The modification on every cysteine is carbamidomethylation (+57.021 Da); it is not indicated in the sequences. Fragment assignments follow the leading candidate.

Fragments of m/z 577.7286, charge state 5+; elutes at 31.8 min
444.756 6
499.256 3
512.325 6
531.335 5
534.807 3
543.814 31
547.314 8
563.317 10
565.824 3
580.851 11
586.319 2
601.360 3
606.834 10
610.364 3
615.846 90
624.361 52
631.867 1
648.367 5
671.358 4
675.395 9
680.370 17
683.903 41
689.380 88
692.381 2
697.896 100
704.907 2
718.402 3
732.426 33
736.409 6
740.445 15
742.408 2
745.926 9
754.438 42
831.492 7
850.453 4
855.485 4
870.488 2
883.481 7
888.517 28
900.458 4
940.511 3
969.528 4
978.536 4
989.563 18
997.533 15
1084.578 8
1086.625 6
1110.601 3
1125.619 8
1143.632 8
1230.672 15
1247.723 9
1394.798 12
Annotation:
y5 547.314
y6 +K 675.395
y7 +G 732.426
y8 +V 831.492
y9 +G 888.517
y9++ 444.756
y10 +T 989.563
y11 +P 1086.625
y11++ 543.814
y12 +G 1143.632
y13 +S 1230.672
y13++ 615.846
y14++ +F 689.380
y15++ +I 745.926
b5 512.325
b11++ 580.851
b12 +S 1247.723
b12++ 624.361
b13 +F 1394.798
b13++ 697.896
b14++ +I 754.438
b21+++ 718.402
y9-H2O 870.488
y11-H2O++ 534.807
y12-H2O 1125.619
y12-H2O++ 563.317
y13-H2O++ 606.834
y14-H2O++ 680.370
Sequences that fit:
1. VGLKNPNRPIASFIFSGPTGVGKSELAK: 99%
Calculated mass: 2883.5971 Da
Cleavages seen: 14 of 27

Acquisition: The specimen is from Arabidopsis thaliana. Sample details: material: rosette leaf, StrepTactin affinity eluate. Proteolysis was carried out with trypsin. The peptides were measured on Q Exactive.